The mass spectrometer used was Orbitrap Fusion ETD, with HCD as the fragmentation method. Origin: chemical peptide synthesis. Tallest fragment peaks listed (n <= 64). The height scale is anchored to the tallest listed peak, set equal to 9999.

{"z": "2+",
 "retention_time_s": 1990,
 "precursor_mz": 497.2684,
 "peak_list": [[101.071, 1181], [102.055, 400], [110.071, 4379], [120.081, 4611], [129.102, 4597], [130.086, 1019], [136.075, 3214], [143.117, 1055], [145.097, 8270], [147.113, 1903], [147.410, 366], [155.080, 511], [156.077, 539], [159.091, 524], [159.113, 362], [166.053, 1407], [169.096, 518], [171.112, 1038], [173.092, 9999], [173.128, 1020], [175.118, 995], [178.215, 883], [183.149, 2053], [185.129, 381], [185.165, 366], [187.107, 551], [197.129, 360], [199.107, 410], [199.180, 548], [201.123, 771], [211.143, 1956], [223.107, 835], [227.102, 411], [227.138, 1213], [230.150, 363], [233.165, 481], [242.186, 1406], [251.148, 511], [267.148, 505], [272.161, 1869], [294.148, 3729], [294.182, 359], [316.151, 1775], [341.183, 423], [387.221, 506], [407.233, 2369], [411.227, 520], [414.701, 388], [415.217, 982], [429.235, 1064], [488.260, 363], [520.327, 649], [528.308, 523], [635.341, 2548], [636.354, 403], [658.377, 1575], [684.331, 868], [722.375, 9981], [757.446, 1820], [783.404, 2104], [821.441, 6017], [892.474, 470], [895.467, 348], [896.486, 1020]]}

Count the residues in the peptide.
A total of 9 residues.

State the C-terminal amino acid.
Residue: methionine (M).

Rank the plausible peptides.
#1 TAVSDILKM(+15.99) [99%]

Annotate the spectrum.
173.092 b2
722.375 y6
145.097 a2
821.441 y7
294.148 y2
635.341 y5
407.233 y3
272.161 b3
757.446 y7-CH4SO
316.151 int SDI
658.377 y6-CH4SO
166.053 y1
242.186 int LK
429.235 int SDIL
143.117 int AV-CO
171.112 int AV
415.217 int VSDI
187.107 int VS
411.227 y7++
169.096 int VS-H2O
155.080 b2-H2O
892.474 y8
341.183 b4-H2O
636.354 y5 13C
102.055 y1-CH4SO
230.150 y2-CH4SO
488.260 p-H2O++
159.113 int VS-CO

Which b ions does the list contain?
b2 and b3.

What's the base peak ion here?
m/z 173.092 corresponds to b2, i.e. the first 2 residues (TA), charge 1+.

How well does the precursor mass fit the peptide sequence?
Calculated m/z 497.2679 implies an error of +1.0 ppm.